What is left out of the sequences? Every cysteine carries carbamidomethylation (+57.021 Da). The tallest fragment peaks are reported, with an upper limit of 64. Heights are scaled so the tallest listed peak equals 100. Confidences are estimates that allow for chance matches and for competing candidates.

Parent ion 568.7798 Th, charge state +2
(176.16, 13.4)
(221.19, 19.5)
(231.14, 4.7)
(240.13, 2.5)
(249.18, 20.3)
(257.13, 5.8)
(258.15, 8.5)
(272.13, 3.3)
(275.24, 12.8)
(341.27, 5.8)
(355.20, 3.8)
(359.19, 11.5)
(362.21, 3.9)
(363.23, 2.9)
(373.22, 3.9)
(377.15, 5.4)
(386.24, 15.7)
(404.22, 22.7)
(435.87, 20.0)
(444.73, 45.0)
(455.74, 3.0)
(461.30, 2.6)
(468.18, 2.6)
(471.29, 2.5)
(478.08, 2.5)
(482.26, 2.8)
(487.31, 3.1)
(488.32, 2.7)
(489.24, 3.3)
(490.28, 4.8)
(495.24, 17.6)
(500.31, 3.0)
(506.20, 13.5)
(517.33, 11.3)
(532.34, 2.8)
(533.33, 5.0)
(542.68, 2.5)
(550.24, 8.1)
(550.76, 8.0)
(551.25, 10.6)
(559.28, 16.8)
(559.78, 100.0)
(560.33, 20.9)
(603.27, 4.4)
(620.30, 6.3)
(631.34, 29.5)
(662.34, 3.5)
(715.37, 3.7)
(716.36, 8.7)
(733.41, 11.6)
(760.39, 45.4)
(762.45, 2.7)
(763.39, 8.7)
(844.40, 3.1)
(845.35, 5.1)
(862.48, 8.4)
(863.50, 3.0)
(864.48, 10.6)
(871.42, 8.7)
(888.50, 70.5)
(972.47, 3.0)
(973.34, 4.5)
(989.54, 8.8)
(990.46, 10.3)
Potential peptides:
1) FTQENLEQK	99%
Elemental formula: C49H77N13O18
Calculated mass: 1135.5510 Da
Error: -5.2 ppm
Organism: Prymnesium parvum
Precursor neutral mass: 1135.545 Da
Marked peaks: a2 = 221.19, b2-H2O = 231.14, b2 = 249.18, y2-H2O = 257.13, y2-NH3 = 258.15, y2 = 275.24, b3-H2O = 359.19, b3 = 377.15, y3-H2O = 386.24, y3 = 404.22, y7-H2O^2 = 435.87, y7^2 = 444.73, b4-NH3 = 489.24, y8^2 = 495.24, y4-NH3 = 500.31, b4 = 506.20, y4 = 517.33, precursor-H2O^2 = 559.78, b5-NH3 = 603.27, b5 = 620.30, y5 = 631.34, b6-H2O = 715.37, b6-NH3 = 716.36, b6 = 733.41, y6 = 760.39, b7-H2O = 844.40, b7-NH3 = 845.35, b7 = 862.48, b7 isotope = 863.50, y7-NH3 = 871.42, y7 = 888.50, y8 = 989.54, b8 = 990.46

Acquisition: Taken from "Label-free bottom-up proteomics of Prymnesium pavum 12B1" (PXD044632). This sample is of Prymnesium parvum origin. Sample details: strain: 12B1; material: lyophilized cell pellet; extract: tryptic peptides (urea/SDS lysate). Cleavage enzyme: trypsin. Fragment spectra were generated by CID and measured on Orbitrap Fusion. Expect fragment mass errors of up to 0.5 m/z.